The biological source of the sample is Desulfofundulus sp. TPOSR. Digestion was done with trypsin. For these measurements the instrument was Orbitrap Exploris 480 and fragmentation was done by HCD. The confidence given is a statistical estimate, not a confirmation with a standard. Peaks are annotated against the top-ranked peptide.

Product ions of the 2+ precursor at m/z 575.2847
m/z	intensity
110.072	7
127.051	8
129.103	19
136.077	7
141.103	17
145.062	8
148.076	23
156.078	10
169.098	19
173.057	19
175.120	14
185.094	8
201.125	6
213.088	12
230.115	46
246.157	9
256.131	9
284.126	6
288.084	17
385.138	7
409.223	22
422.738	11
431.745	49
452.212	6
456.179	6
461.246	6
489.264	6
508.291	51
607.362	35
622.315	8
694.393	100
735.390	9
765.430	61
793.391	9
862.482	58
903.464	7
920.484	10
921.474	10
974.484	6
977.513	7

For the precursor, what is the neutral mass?
Subtract 1.00728 from the m/z and multiply the result by 2: 1148.555 Da.

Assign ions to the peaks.
* 175.12 = y1
* 246.16 = y2
* 409.22 = y3
* 508.29 = y4
* 607.36 = y5
* 694.39 = y6
* 765.43 = y7
* 862.48 = y8
* 431.75 = y8^2+
* 977.51 = y9
* 489.26 = y9^2+
* 173.06 = b2
* 288.08 = b3
* 385.14 = b4
* 456.18 = b5
* 422.74 = y8-18^2+
* 145.06 = a2
* 141.10 = int. PA-28
* 169.10 = int. PA
* 185.09 = int. DP-28
* 213.09 = int. DP
* 256.13 = int. PAS
* 284.13 = int. DPA
* 136.08 = immonium Y

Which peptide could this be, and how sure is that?
GDDPASVVYAR, near certain

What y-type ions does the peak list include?
y1, y2, y3, y4, y5, y6, y7, y8 and y9.

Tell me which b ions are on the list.
b2, b3, b4 and b5.

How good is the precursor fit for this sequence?
The error is +7.5 ppm, given a calculated m/z of 575.2804.